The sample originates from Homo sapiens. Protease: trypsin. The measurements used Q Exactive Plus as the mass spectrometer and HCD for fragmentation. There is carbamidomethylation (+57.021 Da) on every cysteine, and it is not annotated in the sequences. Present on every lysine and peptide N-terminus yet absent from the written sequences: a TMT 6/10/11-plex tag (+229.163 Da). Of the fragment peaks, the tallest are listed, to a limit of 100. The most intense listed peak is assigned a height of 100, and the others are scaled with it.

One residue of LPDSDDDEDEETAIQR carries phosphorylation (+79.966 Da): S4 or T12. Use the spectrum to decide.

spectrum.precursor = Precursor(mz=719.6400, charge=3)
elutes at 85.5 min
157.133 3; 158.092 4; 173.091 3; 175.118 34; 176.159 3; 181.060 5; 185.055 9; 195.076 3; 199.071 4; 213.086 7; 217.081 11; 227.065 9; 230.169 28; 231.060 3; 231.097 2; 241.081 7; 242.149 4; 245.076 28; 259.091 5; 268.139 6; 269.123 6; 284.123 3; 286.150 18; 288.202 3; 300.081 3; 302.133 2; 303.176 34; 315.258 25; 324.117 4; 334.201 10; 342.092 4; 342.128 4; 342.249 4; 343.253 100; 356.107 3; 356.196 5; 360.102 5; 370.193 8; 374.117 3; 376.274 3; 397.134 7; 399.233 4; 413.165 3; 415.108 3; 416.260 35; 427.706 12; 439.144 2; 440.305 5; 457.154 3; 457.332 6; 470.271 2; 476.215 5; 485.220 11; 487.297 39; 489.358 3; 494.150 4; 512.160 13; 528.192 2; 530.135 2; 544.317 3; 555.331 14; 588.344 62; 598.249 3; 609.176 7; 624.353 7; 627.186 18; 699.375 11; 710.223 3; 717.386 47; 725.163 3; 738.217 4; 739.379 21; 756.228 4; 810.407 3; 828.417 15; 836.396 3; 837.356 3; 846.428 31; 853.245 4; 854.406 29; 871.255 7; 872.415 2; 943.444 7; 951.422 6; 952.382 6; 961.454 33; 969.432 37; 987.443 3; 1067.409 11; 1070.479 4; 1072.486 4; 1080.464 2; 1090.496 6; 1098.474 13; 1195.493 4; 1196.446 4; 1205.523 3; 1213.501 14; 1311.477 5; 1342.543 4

Looking at y5 at 588.344, y6 at 717.386 and y8 at 961.454, the match is with S4, not with T12. Position of the modification: S4. Written out: LPDS(ph)DDDEDEETAIQR.

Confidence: very strong, 99%
Peak annotations: y1-NH3 158.092; TA internal 173.091; y1 175.118; PD internal 213.086; DE-CO internal 217.081; DE-H2O internal 227.065; cleaved tag 230.169; DD internal 231.060; ET internal 231.097; EE-H2O internal 241.081; IQ internal 242.149; DE internal 245.076; EE internal 259.091; ETA-H2O internal 284.123; y2-NH3 286.150; ETA internal 302.133; y2 303.176; a1 315.258; DDE-H2O internal 342.092; b1 343.253; EDE-H2O internal 356.107; DDE internal 360.102; EDE internal 374.117; y3-NH3 399.233; y3 416.260; b2 440.305; y4-NH3 470.271; y4 487.297; b3 555.331; y5 588.344; b4-H3PO4 624.353; y6-H2O 699.375; y6 717.386; PDS(ph)DDD internal 725.163; b5-H3PO4 739.379; y7-H2O 828.417; b5 837.356; y7 846.428; b6-H3PO4 854.406; y8-H2O 943.444; b6 952.382; y8 961.454; b7-H3PO4 969.432; b7 1067.409; y9-H2O 1072.486; y9 1090.496; b8-H3PO4 1098.474; b8 1196.446; y10 1205.523; b9-H3PO4 1213.501; b9 1311.477; b10-H3PO4 1342.543